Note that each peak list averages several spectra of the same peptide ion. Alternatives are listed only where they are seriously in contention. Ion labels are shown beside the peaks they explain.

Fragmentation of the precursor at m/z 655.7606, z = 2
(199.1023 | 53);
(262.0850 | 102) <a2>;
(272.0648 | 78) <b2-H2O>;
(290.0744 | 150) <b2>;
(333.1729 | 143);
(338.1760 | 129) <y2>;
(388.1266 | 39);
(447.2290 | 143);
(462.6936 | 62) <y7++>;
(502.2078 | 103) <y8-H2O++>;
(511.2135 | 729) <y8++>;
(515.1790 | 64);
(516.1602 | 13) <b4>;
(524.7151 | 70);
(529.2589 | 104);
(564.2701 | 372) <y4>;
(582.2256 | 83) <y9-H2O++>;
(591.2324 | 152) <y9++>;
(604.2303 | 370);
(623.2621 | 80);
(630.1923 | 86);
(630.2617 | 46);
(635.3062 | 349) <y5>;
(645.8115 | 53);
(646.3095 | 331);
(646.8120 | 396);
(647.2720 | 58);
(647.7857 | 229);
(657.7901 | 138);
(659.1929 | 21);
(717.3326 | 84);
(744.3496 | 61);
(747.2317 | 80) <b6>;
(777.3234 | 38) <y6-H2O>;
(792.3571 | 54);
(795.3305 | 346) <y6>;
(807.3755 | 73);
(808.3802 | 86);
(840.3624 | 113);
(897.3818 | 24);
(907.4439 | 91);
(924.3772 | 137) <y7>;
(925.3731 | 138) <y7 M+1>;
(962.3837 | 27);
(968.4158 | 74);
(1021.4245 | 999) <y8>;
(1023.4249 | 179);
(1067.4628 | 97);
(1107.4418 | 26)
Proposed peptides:
#1 EC[Carbamidomethyl]PEC[Carbamidomethyl]APEYR: 0.99
Modifications: carbamidomethylation on C2 and carbamidomethylation on C5 | Calculated mass: 1309.5067 Da | Matched intensity: 54% | Stretches of unproven order: P7-E8, Y9-R10

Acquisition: The sample was sourced from Zea mays. Frag. method: CID.